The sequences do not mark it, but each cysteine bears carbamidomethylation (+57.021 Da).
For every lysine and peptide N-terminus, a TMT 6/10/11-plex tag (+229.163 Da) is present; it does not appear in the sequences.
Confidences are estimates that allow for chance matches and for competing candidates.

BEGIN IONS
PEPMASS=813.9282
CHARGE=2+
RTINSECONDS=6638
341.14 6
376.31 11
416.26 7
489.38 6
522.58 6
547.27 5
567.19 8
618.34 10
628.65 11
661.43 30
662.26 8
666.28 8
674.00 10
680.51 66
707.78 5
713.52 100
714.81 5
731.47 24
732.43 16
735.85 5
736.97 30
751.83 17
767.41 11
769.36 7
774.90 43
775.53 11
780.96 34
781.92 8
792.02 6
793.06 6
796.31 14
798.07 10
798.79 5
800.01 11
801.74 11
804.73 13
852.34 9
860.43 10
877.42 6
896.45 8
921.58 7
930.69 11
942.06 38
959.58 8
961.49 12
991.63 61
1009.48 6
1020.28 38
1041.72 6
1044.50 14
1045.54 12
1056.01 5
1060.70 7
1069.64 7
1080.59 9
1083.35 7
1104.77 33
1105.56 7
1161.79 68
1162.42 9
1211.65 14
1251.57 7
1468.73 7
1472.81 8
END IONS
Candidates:
1) WMALESLQTYR [0.99]
Modified residues: only the fixed ones; Molecular formula: C71[13C]4H116N17[15N]O20S; Monoisotopic mass: 1625.8439 Da; Mass error: -1.2 ppm; Species: Homo sapiens; Measured neutral mass: 1625.842 Da; Order not fixed by the main ion series: Q8-R11
Identified fragments:
mz,ion
567.19,y4
680.51,y5
767.41,y6
896.45,y7
1009.48,y8
1080.59,y9
1211.65,y10
416.26,b1
547.27,b2
618.34,b3
731.47,b4
860.43,b5
1060.70,b7
713.52,b4-H2O
804.73,parent-H2O++

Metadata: The biological source of the sample is Homo sapiens. Experimental condition: fraction: 2. Protein digestion was performed with trypsin. The instrument was Orbitrap Fusion Lumos, and the fragmentation method was CID. Fragment tolerance: 0.5 m/z.